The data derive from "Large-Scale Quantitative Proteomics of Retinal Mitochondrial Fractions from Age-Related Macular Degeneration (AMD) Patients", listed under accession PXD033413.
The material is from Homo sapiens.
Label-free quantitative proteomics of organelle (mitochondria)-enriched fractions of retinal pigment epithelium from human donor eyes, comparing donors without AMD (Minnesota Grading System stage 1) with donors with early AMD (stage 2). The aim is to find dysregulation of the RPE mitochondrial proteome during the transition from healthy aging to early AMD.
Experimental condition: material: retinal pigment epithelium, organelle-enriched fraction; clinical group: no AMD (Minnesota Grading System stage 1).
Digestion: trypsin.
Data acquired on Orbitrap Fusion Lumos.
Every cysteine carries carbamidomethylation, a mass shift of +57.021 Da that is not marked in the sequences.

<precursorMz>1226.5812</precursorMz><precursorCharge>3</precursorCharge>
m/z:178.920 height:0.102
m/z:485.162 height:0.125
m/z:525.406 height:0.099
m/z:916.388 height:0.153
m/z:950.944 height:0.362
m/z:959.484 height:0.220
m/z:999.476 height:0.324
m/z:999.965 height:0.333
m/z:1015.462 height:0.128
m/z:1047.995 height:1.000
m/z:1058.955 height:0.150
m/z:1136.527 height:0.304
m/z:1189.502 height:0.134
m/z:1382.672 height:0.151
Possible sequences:
* AIDQETEEVQQQLAPPPPGHSAFAPEFQQTDSGK (prob. 60%)
Precursor neutral mass: 3676.722 Da
Annotated peaks:
1047.995  y(20)^2
950.944  y(18)^2
999.476  y(19)^2
1136.527  y(10)
916.388  b(8)
1015.462  b(9)